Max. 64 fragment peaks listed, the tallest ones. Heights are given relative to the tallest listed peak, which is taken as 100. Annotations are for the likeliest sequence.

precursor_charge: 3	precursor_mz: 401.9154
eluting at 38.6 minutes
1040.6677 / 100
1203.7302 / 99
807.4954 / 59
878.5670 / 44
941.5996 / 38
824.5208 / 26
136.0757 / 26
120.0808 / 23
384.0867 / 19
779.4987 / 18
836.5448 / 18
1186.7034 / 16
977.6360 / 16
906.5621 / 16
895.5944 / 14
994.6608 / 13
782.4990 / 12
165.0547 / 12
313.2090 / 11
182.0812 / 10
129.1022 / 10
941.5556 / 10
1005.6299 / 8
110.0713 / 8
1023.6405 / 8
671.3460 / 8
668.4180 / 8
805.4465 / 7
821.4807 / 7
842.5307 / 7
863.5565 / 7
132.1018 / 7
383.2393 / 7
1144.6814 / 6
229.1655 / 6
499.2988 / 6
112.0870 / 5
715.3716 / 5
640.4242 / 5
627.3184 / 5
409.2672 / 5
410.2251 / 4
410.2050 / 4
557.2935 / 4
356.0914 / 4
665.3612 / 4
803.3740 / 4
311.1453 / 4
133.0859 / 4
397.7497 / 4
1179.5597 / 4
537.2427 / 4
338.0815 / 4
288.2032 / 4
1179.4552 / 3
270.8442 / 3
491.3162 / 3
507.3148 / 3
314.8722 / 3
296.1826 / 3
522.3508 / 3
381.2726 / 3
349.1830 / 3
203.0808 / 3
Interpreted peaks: 182.0812 y1 | 665.3612 y5 | 313.2090 b2 | 668.4180 b5 | 824.5208 b6 | 296.1826 b2-NH3 | 409.2672 b3-NH3 | 522.3508 b4-NH3 | 807.4954 b6-NH3 | 906.5621 b7-NH3 | 1005.6299 b8-NH3 | 640.4242 a5 | 1203.7302 parent | 112.0870 R-NH3 immonium | 136.0757 Y immonium
ID: RRLLERVVY (99%)
Elemental formula: C54H94N18O13
Intensity explained: 35%
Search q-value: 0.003
Protein's organism: Homo sapiens
Measured neutral mass: 1202.724 Da

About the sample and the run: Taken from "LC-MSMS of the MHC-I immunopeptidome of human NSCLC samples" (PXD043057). The sample was obtained from Homo sapiens. The analysis was done without digesting the sample with a protease. The instrument was orbitrap.